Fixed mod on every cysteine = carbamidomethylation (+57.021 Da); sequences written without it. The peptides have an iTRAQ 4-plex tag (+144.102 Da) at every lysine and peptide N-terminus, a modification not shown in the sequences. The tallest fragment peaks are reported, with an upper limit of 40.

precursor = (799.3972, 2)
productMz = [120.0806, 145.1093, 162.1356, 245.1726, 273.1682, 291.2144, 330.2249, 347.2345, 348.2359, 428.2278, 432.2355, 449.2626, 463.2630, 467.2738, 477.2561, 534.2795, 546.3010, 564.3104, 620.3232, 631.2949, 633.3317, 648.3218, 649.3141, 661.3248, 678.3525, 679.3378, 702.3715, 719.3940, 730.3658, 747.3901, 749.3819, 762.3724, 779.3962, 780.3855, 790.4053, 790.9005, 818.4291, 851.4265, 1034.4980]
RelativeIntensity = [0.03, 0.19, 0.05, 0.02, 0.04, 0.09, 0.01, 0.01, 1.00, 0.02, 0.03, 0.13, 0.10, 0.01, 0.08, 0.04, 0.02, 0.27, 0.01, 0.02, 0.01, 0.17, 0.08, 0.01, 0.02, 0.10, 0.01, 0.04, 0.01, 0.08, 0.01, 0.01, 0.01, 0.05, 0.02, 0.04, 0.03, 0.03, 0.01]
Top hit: QGFGNVATN(deam)TDGK
ID confidence: good
Mods: deamidation on N9; Chemical formula: C62[13C]6H108N18[15N]2O24; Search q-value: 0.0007; Source protein: Fibrinogen beta chain (FGB, P02675); Organism: Homo sapiens
Annotated peaks: 348.2359 y2; 564.3104 y4; 145.1093 cleaved tag; 648.3218 b5; 449.2626 a3; 679.3378 y5; 463.2630 y3; 291.2144 y1; 747.3901 b6; 477.2561 b3; 780.3855 y6; 273.1682 b1; 790.9005 parent-NH3++; 719.3940 a6; 534.2795 b4; 120.0806 immonium F; 818.4291 b7; 851.4265 y7; 790.4053 parent-H2O++; 631.2949 b5-NH3; 546.3010 y4-H2O; 245.1726 a1; 762.3724 y6-H2O; 661.3248 y5-H2O; 730.3658 b6-NH3; 330.2249 y2-H2O; 620.3232 a5; 1034.4980 b9

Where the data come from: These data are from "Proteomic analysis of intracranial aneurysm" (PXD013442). This sample is of Homo sapiens origin. The sample: material: brain vessel tissue; groups in itraq mix: control and three intracranial aneurysm subgroups (pooled). The protein sample was treated with trypsin for digestion. How were the spectra acquired? On LTQ Orbitrap, using HCD.